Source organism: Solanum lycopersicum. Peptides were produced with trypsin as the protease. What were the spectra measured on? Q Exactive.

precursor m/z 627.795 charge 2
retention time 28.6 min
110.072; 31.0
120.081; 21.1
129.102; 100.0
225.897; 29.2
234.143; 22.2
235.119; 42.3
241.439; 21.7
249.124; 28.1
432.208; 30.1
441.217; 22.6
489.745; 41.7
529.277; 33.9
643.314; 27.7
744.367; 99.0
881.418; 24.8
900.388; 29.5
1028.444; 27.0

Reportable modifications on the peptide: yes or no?
No.

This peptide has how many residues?
Its length is 10 residues.

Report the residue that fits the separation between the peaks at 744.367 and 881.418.
The spacing comes out at 137.051. That corresponds to histidine (H), residue mass 137.059.

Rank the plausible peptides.
EFPHTNPQER
Certainty: confident

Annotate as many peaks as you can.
[(744.367, "y6"), (235.119, "int. PH"), (489.745, "y8++"), (529.277, "y4"), (110.072, "imm. H"), (432.208, "y7-H2O++"), (249.124, "a2"), (643.314, "y5"), (881.418, "y7"), (441.217, "y7++"), (120.081, "imm. F")]

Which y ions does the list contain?
y4, y5, y6, y7 and y8.

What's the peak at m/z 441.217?
It is y7++ at m/z 441.217: the last 7 residues (HTNPQER), charge 2+.